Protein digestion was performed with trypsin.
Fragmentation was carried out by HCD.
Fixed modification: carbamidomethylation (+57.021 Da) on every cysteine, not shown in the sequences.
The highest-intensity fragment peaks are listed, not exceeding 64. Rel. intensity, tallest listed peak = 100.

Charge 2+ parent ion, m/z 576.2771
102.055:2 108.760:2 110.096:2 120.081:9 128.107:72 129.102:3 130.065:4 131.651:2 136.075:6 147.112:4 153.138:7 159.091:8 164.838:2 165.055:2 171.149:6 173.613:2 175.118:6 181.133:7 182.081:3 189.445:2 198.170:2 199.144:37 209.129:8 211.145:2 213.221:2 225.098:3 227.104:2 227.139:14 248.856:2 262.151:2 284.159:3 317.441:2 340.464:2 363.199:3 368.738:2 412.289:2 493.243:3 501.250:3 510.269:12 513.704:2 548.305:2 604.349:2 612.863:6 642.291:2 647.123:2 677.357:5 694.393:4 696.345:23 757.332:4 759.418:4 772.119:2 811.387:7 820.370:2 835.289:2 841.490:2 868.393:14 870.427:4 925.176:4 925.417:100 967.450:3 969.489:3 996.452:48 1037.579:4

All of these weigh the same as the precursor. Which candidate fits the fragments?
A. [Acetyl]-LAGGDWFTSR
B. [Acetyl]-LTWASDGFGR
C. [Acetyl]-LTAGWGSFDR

[Acetyl]-LAGGDWFTSR, labeled A.

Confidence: 0.99
What each peak is:
175.118: y1 +R
262.151: y2 +S
363.199: y3 +T
510.269: y4 +F
696.345: y5 +W
868.393: y7 +GD
925.417: y8 +G
996.452: y9 +A
227.139: b2 +[Acetyl]-LA
284.159: b3 +G
642.291: b6 +GDW
493.243: y4-NH3
209.129: b2-H2O
128.107: a1
199.144: a2
120.081: immonium F
159.091: immonium W